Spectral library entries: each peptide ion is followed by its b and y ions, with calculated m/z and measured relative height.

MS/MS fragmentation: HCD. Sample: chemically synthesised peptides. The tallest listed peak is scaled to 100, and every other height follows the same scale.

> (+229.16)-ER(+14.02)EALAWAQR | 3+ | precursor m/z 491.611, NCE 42
[175.119,100] [y1]
[265.168,16] [b2++]
[303.178,15] [y2]
[329.690,16] [b3++]
[359.213,18] [b1]
[365.208,25] [b4++]
[374.215,52] [y3]
[421.750,34] [b5++]
[457.269,62] [b6++]
[550.309,28] [b7++]
[557.809,6] [y9++]
[560.294,50] [y4]
[585.827,11] [b8++]
[631.331,68] [y5]
[649.856,9] [b9++]
[729.409,6] [b4]
[744.415,24] [y6]
[815.452,22] [y7]
[842.493,9] [b5]
[913.530,31] [b6]
[944.495,16] [y8]
[1099.610,4] [b7]

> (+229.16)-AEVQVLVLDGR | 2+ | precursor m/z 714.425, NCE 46
[175.119,17] [y1]
[232.140,100] [y2]
[301.207,20] [b1]
[347.167,4] [y3]
[430.250,48] [b2]
[460.251,3] [y4]
[529.318,29] [b3]
[559.320,3] [y5]
[657.377,57] [b4]
[672.404,3] [y6]
[756.445,21] [b5]
[771.472,2] [y7]
[869.529,6] [b6]
[899.531,1] [y8]
[998.599,2] [y9]

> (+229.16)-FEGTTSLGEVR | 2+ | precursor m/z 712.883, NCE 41
[175.119,87] [y1]
[274.187,100] [y2]
[377.239,28] [b1]
[403.230,1] [y3]
[460.251,8] [y4]
[506.281,28] [b2]
[563.303,15] [b3]
[573.336,7] [y5]
[660.367,9] [y6]
[664.350,21] [b4]
[761.415,10] [y7]
[765.398,24] [b5]
[852.430,36] [b6]
[862.463,5] [y8]
[919.484,36] [y9]
[965.514,10] [b7]
[1022.536,23] [b8]
[1048.527,21] [y10]
[1151.578,19] [b9]
[1250.647,12] [b10]

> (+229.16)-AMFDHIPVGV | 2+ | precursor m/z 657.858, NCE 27
[274.176,3] [y3]
[371.229,100] [y4]
[416.205,25] [b5++]
[472.747,25] [b6++]
[484.313,4] [y5]
[521.273,7] [b7++]
[570.807,18] [b8++]
[599.318,6] [b9++]
[694.343,9] [b4]
[831.402,25] [b5]
[944.486,55] [b6]